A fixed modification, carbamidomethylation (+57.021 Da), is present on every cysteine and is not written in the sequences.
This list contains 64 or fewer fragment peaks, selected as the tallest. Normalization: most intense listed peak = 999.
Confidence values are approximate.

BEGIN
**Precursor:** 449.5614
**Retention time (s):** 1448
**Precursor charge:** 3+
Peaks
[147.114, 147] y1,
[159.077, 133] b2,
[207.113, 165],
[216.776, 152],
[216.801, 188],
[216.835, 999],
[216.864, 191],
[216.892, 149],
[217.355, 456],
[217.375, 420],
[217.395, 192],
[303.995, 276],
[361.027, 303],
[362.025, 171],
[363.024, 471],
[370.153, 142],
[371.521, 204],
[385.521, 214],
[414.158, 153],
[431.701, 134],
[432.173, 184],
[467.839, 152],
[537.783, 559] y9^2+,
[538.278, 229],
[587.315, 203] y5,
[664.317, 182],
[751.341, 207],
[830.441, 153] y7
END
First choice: ASNPFDKPQTNK (fairly high)
Modified residues: none
Molecular formula: C58H91N17O20
Calculated mass: 1345.6626 Da
Cleavages seen: 5 of 11
Protein match: Reticulon (rtn1a, Q4G5V7)
Protein positions: 440-451
Organism: Danio rerio
Observed mass: 1345.662 Da

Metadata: Taxonomy: Danio rerio. Outer segments isolated from dissected retinae, sucrose gradient enrichment, iST kit digestion (trypsin), iRT spike-in; nanoLC C18 (M-Class) on Q Exactive HF-X, DDA top20 HCD, label-free quantification. Sample conditions: material: photoreceptor outer segments (retina); genotype: wild type sibling; time: adult, 5 months; extract: sucrose gradient enriched outer segments. For digestion, trypsin was used. MS2 fragmentation method: HCD.